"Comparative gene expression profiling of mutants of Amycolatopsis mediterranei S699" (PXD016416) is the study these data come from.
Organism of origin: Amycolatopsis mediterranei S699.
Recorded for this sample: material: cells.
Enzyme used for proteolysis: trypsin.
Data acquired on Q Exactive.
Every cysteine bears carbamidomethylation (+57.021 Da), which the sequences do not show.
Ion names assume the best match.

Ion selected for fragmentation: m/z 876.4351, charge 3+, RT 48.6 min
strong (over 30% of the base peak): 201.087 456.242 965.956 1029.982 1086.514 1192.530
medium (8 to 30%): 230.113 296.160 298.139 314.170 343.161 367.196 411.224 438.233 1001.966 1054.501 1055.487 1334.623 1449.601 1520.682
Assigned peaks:
1055.487: y9
1192.530: y10 +H
1334.623: y12 +AA
1520.682: y14 +AD
965.956: y18^2
1029.982: y20^2 +GA
1086.514: y21^2 +I
201.087: b2 +EA
314.170: b3 +L
456.242: b5 +AA
296.160: b3-H2O
367.196: b4-H2O
438.233: b5-H2O
298.139: internal PAE
411.224: internal PAEL
Potential peptides:
* EALAAIGAPAELADAAHSTEYDEALK	90%
Modifications: none | Formula: C114H179N29O42 | Calculated mass: 2626.2762 Da | Cleavages seen: 9 of 25 | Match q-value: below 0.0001 | Protein match: DsbA oxidoreductase (RAM_34970, A0A9R0P391) | Position in protein: 111-136 | Species: Amycolatopsis mediterranei | Precursor neutral mass: 2626.283 Da